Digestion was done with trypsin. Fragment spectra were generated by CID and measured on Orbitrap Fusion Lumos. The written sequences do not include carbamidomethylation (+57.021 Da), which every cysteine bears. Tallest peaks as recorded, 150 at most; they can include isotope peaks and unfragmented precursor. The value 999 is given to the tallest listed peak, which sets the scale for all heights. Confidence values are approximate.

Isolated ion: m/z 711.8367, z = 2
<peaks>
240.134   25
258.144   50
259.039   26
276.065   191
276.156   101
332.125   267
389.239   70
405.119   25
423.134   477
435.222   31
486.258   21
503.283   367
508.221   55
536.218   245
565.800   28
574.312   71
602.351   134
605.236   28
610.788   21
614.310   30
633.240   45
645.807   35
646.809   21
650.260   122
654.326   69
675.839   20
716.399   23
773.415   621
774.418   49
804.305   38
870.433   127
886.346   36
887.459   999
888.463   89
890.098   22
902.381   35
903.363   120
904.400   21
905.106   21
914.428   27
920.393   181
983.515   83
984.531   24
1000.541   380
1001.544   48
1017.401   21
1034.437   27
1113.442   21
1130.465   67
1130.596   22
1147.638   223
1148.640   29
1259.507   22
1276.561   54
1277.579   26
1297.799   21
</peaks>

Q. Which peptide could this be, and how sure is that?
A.
- DCFLNGNVNIEK, very high, 99%

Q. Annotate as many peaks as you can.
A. 887.459 [y8]; 773.415 [y7]; 423.134 [b3]; 1000.541 [y9]; 503.283 [y4]; 536.218 [b4]; 276.065 [b2]; 920.393 [b8]; 602.351 [y5]; 870.433 [y8-NH3]; 650.260 [b5]; 903.363 [b8-NH3]; 276.156 [y2]; 888.463 [y8 isotope]; 983.515 [y9-NH3]; 574.312 [y10++]; 389.239 [y3]; 654.326 [y11++]; 508.221 [a4]; 1276.561 [b11]; 258.144 [y2-H2O]; 774.418 [y7 isotope]; 1001.544 [y9 isotope]; 633.240 [b5-NH3]; 804.305 [b7-NH3]; 902.381 [b8-H2O]; 645.807 [y11-NH3++]; 565.800 [y10-NH3++]; 1034.437 [b9]; 405.119 [b3-H2O]; 716.399 [y6]; 1017.401 [b9-NH3]; 486.258 [y4-NH3]

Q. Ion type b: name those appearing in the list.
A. b2, b3, b4, b5, b8, b9 and b11.